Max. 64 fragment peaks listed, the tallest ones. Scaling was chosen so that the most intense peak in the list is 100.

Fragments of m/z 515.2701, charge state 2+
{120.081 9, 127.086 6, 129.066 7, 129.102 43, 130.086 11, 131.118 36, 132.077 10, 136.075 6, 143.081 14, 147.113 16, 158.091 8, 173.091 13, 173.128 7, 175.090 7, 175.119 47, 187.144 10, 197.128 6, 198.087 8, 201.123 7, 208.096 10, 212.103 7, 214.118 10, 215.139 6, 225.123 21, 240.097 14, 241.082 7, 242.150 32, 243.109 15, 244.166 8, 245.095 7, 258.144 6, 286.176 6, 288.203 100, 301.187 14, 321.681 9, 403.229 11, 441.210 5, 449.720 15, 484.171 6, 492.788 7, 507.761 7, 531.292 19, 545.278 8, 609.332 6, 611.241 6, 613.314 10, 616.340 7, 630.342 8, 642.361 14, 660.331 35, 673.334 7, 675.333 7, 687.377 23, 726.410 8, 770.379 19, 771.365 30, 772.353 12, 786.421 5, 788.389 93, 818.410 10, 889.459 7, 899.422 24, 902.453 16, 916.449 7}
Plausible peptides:
1) LQQEQDLR, probability 99%
Mods: none
Monoisotopic mass: 1028.5251 Da
Matched intensity: 47%
Cleavages seen: 7 of 7
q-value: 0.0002
Protein's organism: Homo sapiens
Stretches of unproven order: none
Peaks accounted for: 158.091: y1-NH3, 175.119: y1, 225.123: b2-NH3, 242.150: b2, 288.203: y2, 403.229: y3, 449.720: y7-H2O^2, 531.292: y4, 660.331: y5, 770.379: y6-H2O, 771.365: y6-NH3, 788.389: y6, 899.422: y7-NH3, 916.449: y7

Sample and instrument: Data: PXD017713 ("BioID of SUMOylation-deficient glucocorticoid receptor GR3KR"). Material from Homo sapiens was analysed. Sample conditions: strain: Flp-In 293 T-REx; material: cells; genotype: BirA*-GR3KR SUMOylation-deficient glucocorticoid receptor (K277,293,703R), tetracycline-inducible; treatment: vehicle (ethanol); time: 6 h; extract: Strep-Tactin biotin pull-down. Enzyme used for proteolysis: trypsin. Fragmentation was carried out by HCD, with LTQ Orbitrap Elite as the instrument.